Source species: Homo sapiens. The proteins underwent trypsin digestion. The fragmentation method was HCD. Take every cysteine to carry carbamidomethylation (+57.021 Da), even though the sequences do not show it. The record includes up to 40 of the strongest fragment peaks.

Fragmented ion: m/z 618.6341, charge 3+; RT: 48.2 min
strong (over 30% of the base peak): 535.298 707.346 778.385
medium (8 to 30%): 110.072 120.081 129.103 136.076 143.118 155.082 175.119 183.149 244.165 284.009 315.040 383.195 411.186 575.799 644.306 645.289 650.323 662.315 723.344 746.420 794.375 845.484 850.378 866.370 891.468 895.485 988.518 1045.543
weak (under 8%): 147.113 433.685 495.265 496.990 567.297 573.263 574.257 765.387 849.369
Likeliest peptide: QEGLYAM[Oxidation]GPLAGDNFVR (0.99)
PTMs: oxidation on M7 | Molecular formula: C81H124N22O26S | Precursor mass error: +1.4 ppm | Protein match: Oxidative stress-induced growth inhibitor 1 (OSGIN1, Q9UJX0) | Taxon: Homo sapiens | Precursor neutral mass: 1852.880 Da | Order taken from the database: Q1-A6, N14-V16
Fragment matches: 120.081 is F immonium; 136.076 is Y immonium; 155.082 is internal-GP; 175.119 is y1; 411.186 is b4-17; 535.298 is y4; 573.263 is b5-18; 644.306 is b6-18; 645.289 is b6-17; 650.323 is y5; 662.315 is b6; 707.346 is y6; 778.385 is y7; 866.370 is b8; 891.468 is y8; 988.518 is y9; 1045.543 is y10